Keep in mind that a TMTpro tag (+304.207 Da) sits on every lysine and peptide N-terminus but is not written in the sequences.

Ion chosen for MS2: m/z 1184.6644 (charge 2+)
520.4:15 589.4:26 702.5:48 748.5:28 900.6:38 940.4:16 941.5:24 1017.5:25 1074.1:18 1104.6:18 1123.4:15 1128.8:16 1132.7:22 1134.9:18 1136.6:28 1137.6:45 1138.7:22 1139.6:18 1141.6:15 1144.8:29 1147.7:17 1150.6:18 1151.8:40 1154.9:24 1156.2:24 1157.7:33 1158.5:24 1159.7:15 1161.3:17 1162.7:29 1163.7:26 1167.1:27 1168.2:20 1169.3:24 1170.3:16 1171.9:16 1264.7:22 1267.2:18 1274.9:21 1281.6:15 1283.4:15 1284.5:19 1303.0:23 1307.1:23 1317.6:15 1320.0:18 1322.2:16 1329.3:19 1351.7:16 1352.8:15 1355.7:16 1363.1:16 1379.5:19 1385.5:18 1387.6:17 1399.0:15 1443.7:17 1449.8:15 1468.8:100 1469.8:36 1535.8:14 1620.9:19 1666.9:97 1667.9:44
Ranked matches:
  GINLPTPPGLSPGDLDVFVR	90%
Modifications: only the fixed ones
Molecular formula: C102[13C]7H175N25[15N]2O31
Monoisotopic mass: 2367.3123 Da
Cleavages seen: 8 of 19
Organism: Homo sapiens
Stretches of unproven order: G1-N3, P5-T6, P7-G9, P12-D14, L15-D16, V17-R20
Matched peaks:
ion	m/z
y4+	520.4
y6+	748.5
y9+	1017.5
y10+	1104.6
y14+	1468.8
y16+	1666.9
b3+	589.4
b4+	702.5
b6+	900.6
b9+	1151.8
b10+	1264.7
b11+	1351.7
b14+	1620.9
b11+ 13C	1352.8
y14+ 13C	1469.8
y16+ 13C	1667.9

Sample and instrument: Sample from Homo sapiens. Experimental condition: strain: HEK293T; material: cultured cells; extract: AHA-labelled newly synthesized proteins, streptavidin enrichment. The proteins had been digested by trypsin. These are CID spectra acquired on Orbitrap Fusion Lumos. Fragment masses are of low resolution, good to about 0.5 m/z.